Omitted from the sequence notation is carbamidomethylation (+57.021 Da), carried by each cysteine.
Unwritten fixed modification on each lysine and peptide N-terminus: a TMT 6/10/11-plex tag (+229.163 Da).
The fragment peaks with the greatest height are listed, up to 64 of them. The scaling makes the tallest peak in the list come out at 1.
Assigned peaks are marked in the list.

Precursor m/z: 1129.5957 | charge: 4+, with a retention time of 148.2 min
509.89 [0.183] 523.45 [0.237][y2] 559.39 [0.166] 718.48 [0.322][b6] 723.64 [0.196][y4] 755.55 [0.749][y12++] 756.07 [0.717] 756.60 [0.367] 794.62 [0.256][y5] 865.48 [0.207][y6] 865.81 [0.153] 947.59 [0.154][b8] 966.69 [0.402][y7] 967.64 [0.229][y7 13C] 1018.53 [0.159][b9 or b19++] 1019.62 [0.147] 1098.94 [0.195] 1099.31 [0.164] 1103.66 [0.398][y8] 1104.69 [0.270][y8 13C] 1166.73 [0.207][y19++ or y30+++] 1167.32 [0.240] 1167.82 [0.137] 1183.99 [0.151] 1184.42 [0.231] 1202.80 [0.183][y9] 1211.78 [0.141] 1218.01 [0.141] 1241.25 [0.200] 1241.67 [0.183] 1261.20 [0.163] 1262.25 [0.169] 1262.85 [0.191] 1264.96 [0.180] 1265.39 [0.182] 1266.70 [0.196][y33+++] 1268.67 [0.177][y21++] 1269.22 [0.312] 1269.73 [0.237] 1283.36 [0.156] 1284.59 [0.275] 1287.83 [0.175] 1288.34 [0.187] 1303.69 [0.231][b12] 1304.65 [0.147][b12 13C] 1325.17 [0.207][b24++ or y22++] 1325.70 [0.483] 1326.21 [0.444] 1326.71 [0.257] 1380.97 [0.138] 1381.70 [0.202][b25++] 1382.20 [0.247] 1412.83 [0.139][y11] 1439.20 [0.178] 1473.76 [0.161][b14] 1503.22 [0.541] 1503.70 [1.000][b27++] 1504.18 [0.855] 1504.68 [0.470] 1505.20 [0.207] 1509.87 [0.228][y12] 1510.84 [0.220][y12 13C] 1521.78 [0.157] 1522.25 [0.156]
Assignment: SGSAADTQAVADAVTYQLGFHSIELNEPPLVHTAASLFK as its M+1 isotope [about even]; SGSAADTQAVADAVTYQ(deam)LGFHSIELNEPPLVHTAASLFK [less likely]; SGSAADTQAVADAVTYQLGFHSIELN(deam)EPPLVHTAASLFK [less likely]

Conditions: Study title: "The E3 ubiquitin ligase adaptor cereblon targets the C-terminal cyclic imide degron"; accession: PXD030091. Organisms in this study: Homo sapiens and Bos taurus. The study maps C-terminal cyclic imide post-translational modifications in proteins and tests whether the E3 ligase adaptor cereblon recognises them as degrons. Proteomes of tissues (red blood cells, bovine lens) and human cell lines were profiled by TMT-labelled quantitative proteomics to see how cereblon regulates these modifications globally. Sample conditions: material: eye lens; extract: tryptic peptides, high-pH reversed-phase fraction; fraction: 4. For digestion, trypsin was used. Peptides were fragmented with CID and the spectra were recorded on Orbitrap Fusion Lumos. Fragments were measured at unit resolution, so match them within 0.5 m/z.